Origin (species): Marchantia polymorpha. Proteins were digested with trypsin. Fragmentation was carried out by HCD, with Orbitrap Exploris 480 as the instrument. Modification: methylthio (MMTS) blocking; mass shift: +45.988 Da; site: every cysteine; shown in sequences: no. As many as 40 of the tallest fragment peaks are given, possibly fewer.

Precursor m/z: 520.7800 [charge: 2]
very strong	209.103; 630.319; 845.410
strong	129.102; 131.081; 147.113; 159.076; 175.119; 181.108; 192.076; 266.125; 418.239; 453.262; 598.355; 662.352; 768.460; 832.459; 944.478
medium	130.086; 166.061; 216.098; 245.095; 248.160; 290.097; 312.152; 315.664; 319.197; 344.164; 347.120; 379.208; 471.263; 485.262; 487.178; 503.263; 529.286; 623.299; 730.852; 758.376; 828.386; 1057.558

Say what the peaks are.
147.11 y1 | 248.16 y2 | 319.20 y3 | 662.35 y6 | 832.46 y8 | 485.26 y9^2 | 209.10 b2 | 266.13 b3 | 379.21 b4 | 623.30 b6 | 312.15 b6^2 | 129.10 y1-18 | 130.09 y1-17 | 598.36 y6-64 | 768.46 y8-64 | 453.26 y9-64^2 | 181.11 a2 | 344.16 internal-PM[+15.9949]V

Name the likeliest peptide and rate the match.
#1 AHGLPM[+15.9949]VATK 0.98

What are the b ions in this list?
b2, b3, b4 and b6.

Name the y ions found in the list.
y1, y2, y3, y6, y8 and y9.